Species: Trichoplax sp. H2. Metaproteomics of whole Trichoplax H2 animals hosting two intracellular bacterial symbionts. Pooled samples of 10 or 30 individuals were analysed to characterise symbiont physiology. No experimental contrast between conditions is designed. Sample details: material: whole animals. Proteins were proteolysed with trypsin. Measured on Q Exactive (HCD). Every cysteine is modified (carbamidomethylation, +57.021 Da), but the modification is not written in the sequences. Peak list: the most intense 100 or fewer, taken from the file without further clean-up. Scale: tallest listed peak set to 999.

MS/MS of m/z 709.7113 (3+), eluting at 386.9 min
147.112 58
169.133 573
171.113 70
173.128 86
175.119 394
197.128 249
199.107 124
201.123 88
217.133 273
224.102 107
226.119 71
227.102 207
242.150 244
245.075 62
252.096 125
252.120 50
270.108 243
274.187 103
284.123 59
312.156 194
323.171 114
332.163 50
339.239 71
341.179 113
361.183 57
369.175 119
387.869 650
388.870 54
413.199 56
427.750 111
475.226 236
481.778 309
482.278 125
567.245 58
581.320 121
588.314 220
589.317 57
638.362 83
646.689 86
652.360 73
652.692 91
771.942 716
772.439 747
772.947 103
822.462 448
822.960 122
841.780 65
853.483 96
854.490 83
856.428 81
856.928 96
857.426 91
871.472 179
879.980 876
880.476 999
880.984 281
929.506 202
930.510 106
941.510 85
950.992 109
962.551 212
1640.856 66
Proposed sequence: DGPVDTPAVVVDGVTGVAFRR
Certainty: 0.90
Molecular formula: C93H151N27O30
Calculated mass: 2126.1120 Da
Intensity explained: 67%
Source protein: FAD-dependent oxidoreductase domain-containing protein 1 (TRIADDRAFT_50587, B3S2T5)
Precursor neutral mass: 2126.112 Da
Order not shown by the fragments: D1-G2, P7-V9, V10-D12, G13-R20
Explained peaks: 169.133 internal PV-CO | 171.113 internal AV | 173.128 internal VT-CO | 175.119 y1 | 197.128 internal PV | 199.107 internal TP | 201.123 internal VT | 252.096 b3-H2O | 270.108 b3 | 312.156 internal PVD | 341.179 a4 | 369.175 b4 | 481.778 y9 2+ | 482.278 y9 2+ isotope | 567.245 b6-H2O | 638.362 y12 2+ | 652.360 y19 3+ | 652.692 y19 3+ isotope | 771.942 y15 2+ | 772.439 y15 2+ isotope | 772.947 y15 2+ 2nd isotope | 822.462 y16 2+ | 822.960 y16 2+ isotope | 871.472 y17-NH3 2+ | 879.980 y17 2+ | 880.476 y17 2+ isotope | 880.984 y17 2+ 2nd isotope | 929.506 y18 2+ | 962.551 y9